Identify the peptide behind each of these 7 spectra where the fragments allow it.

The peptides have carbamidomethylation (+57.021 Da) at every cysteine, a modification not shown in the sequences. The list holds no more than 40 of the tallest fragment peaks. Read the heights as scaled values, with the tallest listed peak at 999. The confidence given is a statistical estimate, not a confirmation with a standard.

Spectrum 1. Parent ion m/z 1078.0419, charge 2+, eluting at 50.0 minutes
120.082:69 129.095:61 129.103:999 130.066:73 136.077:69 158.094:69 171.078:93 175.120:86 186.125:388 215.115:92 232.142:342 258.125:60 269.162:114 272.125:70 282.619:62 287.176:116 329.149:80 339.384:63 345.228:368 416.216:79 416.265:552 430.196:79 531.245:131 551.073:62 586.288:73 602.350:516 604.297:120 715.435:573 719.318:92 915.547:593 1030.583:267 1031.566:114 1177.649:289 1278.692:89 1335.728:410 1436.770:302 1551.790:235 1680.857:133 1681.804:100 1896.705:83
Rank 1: STTGKEDTGTFDTVLWAIGR
Reliability: almost certain
Modified residues: none | Molecular formula: C94H147N25O33
Marked peaks: 175.120: y1, 232.142: y2, 345.228: y3, 416.265: y4, 602.350: y5, 715.435: y6, 915.547: y8, 1030.583: y9, 1177.649: y10, 1278.692: y11, 1335.728: y12, 1436.770: y13, 1551.790: y14, 1680.857: y15, 604.297: b6, 719.318: b7, 158.094: y1-NH3, 215.115: y2-NH3, 171.078: b2-H2O, 272.125: b3-H2O, 329.149: b4-H2O, 586.288: b6-H2O, 186.125: internal GK, 258.125: internal WA, 269.162: internal TGK-H2O, 287.176: internal TGK, 416.216: internal TGKE, 430.196: internal GKED, 120.082: immonium F

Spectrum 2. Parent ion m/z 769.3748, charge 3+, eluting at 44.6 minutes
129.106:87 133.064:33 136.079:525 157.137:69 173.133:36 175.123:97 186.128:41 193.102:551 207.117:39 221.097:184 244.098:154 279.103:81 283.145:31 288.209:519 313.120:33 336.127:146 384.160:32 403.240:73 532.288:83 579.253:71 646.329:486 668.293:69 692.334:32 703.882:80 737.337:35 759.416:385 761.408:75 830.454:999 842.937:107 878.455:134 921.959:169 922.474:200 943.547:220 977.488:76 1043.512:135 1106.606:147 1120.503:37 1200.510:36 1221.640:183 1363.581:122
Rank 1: GHDQLAYDGKDYIALNEDLR
Reliability: about even
Marked peaks: 1106.606: y9, 1200.510: b11, 1363.581: b12

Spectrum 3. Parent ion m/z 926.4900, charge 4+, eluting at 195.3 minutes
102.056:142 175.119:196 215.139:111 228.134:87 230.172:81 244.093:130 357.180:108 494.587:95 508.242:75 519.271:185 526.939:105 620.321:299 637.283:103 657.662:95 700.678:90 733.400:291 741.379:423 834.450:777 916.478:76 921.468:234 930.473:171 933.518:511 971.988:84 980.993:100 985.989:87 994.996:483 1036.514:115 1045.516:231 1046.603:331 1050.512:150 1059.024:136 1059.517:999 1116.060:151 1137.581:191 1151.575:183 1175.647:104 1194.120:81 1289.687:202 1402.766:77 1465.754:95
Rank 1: KSGN(+0.98)TFRPEVHLLPPPSEELALNELVTLTCLAR
Reliability: highly likely
Modified residues: deamidation on N4 | Molecular formula: C164H268N44O51S
Marked peaks: 175.119: y1, 519.271: y4, 620.321: y5, 733.400: y6, 834.450: y7, 933.518: y8, 1046.603: y9, 1175.647: y10, 1289.687: y11, 1402.766: y12, 215.139: internal TL, 228.134: internal LN, 244.093: internal NE, 508.242: internal PPPSE, 637.283: internal PPPSEE, 102.056: immonium E

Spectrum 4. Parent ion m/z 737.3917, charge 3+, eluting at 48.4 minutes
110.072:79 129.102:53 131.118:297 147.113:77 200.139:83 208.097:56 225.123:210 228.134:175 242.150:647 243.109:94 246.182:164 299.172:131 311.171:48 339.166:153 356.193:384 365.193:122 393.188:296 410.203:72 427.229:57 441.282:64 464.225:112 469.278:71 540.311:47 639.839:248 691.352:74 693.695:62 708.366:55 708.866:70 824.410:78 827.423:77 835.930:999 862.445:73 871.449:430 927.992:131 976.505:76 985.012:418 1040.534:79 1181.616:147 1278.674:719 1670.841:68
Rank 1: LQNLAPGTHPPFITFNSEVK
Reliability: almost certain
Modified residues: none | Molecular formula: C102H156N26O29
Marked peaks: 147.113: y1, 246.182: y2, 824.410: y7, 1181.616: y10, 1278.674: y11, 639.839: y11++, 708.366: y12++, 1670.841: y15, 835.930: y15++, 871.449: y16++, 927.992: y17++, 985.012: y18++, 242.150: b2, 356.193: b3, 469.278: b4, 540.311: b5, 129.102: y1-H2O, 827.423: y15-NH3++, 862.445: y16-H2O++, 976.505: y18-NH3++, 1040.534: y19-NH3++, 225.123: b2-NH3, 339.166: b3-NH3, 441.282: a4, 200.139: internal NL-CO, 228.134: internal NL, 243.109: internal QN, 299.172: internal NLA, 393.188: internal PGTH, 427.229: internal QNLA, 110.072: immonium H, 708.866: y12++ 13C

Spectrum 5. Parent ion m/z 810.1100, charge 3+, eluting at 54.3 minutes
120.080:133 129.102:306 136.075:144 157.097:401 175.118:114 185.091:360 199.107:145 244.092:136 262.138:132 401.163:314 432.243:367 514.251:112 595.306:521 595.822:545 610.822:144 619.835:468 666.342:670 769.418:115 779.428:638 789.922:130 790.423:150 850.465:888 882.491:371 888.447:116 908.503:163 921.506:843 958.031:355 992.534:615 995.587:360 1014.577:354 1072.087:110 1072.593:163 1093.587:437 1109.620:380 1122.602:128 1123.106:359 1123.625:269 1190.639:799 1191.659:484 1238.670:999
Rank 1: (+43.01)-SGLNVLRVINEPTAAALAYGLDK
Reliability: almost certain
Modified residues: carbamylation on the N-terminus | Molecular formula: C107H178N30O34
Marked peaks: 262.138: y2, 432.243: y4, 595.306: y5, 666.342: y6, 779.428: y7, 850.465: y8, 921.506: y9, 992.534: y10, 1093.587: y11, 1190.639: y12, 595.822: y12++, 958.031: y18++, 514.251: b5, 995.587: b9, 1109.620: b10, 1238.670: b11, 619.835: b11++, 789.922: b15++, 129.102: y1-H2O, 908.503: b18-H2O++, 199.107: internal PT, 244.092: internal NE, 136.075: immonium Y, 790.423: b15++ 13C

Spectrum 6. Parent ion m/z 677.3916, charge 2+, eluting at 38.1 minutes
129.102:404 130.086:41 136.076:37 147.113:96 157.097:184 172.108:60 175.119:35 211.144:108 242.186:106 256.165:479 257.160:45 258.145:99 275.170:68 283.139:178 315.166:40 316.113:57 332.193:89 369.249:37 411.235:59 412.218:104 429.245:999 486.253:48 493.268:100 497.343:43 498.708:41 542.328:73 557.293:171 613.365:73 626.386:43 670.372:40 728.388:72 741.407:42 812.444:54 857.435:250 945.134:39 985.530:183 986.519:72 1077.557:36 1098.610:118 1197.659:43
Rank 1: GVVLKEDALPGQK
Reliability: almost certain
Modified residues: none | Molecular formula: C60H104N16O19
Marked peaks: 147.113: y1, 275.170: y2, 332.193: y3, 429.245: y4, 542.328: y5, 613.365: y6, 728.388: y7, 857.435: y8, 985.530: y9, 493.268: y9++, 1098.610: y10, 157.097: b2, 256.165: b3, 369.249: b4, 497.343: b5, 626.386: b6, 741.407: b7, 812.444: b8, 130.086: y1-NH3, 257.160: y2-H2O, 258.145: y2-NH3, 315.166: y3-NH3, 411.235: y4-H2O, 412.218: y4-NH3, 129.102: a2, 211.144: internal LP, 242.186: internal LK, 283.139: internal PGQ, 316.113: internal EDA, 486.253: internal LKED

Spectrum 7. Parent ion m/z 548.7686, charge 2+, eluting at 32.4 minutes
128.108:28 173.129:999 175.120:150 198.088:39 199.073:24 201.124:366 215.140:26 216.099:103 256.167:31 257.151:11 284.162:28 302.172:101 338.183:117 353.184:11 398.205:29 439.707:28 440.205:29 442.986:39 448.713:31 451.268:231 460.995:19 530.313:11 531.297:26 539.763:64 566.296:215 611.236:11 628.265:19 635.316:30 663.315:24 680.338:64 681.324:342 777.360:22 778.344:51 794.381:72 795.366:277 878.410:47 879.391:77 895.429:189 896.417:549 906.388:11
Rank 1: SLTNN(+0.98)DLYR
Reliability: highly likely
Modified residues: deamidation on N5 | Molecular formula: C46H73N13O18
Marked peaks: 175.120: y1, 338.183: y2, 451.268: y3, 566.296: y4, 681.324: y5, 795.366: y6, 896.417: y7, 448.713: y7++, 201.124: b2, 302.172: b3, 663.315: y5-H2O, 777.360: y6-H2O, 778.344: y6-NH3, 878.410: y7-H2O, 879.391: y7-NH3, 439.707: y7-H2O++, 284.162: b3-H2O, 398.205: b4-H2O, 628.265: b6-H2O, 173.129: a2, 539.763: precursor-H2O++, 198.088: internal TN-H2O, 215.140: internal LT, 216.099: internal TN, 440.205: y7-H2O++ 13C

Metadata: Species sampled: Homo sapiens. Fragmentation | HCD.